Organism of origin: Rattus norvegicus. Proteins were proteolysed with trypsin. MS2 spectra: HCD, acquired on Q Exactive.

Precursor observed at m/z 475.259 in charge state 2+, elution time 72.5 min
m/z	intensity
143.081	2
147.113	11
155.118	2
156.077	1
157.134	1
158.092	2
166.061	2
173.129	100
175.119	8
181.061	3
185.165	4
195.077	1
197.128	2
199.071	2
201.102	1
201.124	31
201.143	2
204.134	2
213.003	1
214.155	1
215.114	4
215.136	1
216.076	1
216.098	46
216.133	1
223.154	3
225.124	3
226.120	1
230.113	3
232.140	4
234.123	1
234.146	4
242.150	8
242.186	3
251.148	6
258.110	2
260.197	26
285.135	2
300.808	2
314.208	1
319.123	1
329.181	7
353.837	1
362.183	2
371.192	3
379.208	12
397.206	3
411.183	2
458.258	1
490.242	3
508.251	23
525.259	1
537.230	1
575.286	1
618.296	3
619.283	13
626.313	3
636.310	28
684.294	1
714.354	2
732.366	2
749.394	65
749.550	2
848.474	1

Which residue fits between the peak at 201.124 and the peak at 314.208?
They sit 113.084 apart, and that matches leucine or isoleucine (L/I) (residue mass 113.084).

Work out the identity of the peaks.
175.12 y1+
232.14 y2+
379.21 y3+
508.25 y4+
636.31 y5+
749.39 y6+
201.12 b2+
314.21 b3+
158.09 y1-NH3+
215.11 y2-NH3+
362.18 y3-NH3+
490.24 y4-H2O+
618.30 y5-H2O+
619.28 y5-NH3+
732.37 y6-NH3+
173.13 a2+
214.16 int(LQ-CO)
230.11 int(QE-CO)
242.15 int(LQ)
258.11 int(QE)
371.19 int(LQE)

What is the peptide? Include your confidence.
TVLQEFGR (high)
Probable second peptide in the scan: LHC(cam)WSLTQYSK, charge 3, m/z 474.90; its peaks: y1+ 147.11, y2+ 234.15, b2+ 251.15, y3+ 397.21, b3+ 411.18, y5+ 626.31, b5+ 684.29